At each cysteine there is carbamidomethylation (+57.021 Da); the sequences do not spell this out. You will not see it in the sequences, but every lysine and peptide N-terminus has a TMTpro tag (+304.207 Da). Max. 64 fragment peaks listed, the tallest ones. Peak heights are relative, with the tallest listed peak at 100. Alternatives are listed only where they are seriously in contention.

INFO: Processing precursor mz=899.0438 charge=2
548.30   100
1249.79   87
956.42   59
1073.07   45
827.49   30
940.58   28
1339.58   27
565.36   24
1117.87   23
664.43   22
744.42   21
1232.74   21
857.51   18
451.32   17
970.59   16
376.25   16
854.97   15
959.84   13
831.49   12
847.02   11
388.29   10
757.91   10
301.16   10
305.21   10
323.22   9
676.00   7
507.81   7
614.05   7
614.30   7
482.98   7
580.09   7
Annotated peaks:
| m/z | ion |
|---|---|
| 451.32 | y(1) +K |
| 565.36 | y(2) +N |
| 664.43 | y(3) +V |
| 827.49 | y(4) +Y |
| 940.58 | y(5) +L |
| 1249.79 | y(8) +PVI |
| 376.25 | b(1) +A |
| 548.30 | b(3) +GD |
| 744.42 | b(5) +PV |
| 857.51 | b(6) +I |
| 970.59 | b(7) +L |
| 305.21 | whole tag |
Best hit: AGDPVILYVNK
ID confidence: 0.99
Molecular formula: C71[13C]14H139N15[15N]4O22 | Mass error: +2.1 ppm | Backbone bonds with an ion: 8 of 10 | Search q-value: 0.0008 | Observed mass: 1796.073 Da | Order not shown by the fragments: G2-D3, P4-V5

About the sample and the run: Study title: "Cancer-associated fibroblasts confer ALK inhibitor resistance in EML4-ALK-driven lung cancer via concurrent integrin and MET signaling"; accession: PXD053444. Organism of origin: Homo sapiens. Sample details: run type: fraction series; extract: whole proteome (no phospho-enrichment); tmt channels: vehicle (DMSO) or ALK inhibitor (AL1), monoculture or coculture with fibroblasts, 4 replicates each; fraction: 18. The digesting enzyme was trypsin. Acquired on Q Exactive.